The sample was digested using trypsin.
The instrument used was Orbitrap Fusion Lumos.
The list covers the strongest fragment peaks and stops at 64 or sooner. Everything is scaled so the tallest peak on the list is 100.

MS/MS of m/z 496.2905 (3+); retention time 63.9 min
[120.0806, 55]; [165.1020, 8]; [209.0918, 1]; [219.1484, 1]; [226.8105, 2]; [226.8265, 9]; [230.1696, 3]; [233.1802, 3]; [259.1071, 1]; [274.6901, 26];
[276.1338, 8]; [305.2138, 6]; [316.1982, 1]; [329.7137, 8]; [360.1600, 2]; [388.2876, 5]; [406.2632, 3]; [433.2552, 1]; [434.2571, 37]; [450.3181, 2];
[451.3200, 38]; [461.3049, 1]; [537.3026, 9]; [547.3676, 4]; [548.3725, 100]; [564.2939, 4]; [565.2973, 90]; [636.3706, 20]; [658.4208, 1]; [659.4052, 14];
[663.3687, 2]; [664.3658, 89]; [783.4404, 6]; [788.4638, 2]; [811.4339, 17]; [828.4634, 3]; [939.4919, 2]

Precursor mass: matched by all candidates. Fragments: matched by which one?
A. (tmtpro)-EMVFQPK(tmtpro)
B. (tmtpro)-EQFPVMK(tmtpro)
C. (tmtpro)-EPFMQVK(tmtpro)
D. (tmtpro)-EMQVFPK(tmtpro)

Answer: A, (tmtpro)-EMVFQPK(tmtpro).

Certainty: near certain, 99%
Annotation: 120.0806 = imm. F; 274.6901 = y2(2+); 276.1338 = int. FQ; 305.2138 = intact tag; 406.2632 = a1; 434.2571 = b1; 451.3200 = y1; 537.3026 = a2; 548.3725 = y2; 565.2973 = b2; 636.3706 = a3; 658.4208 = y3-H2O; 659.4052 = y3-NH3; 664.3658 = b3; 783.4404 = a4; 811.4339 = b4; 939.4919 = b5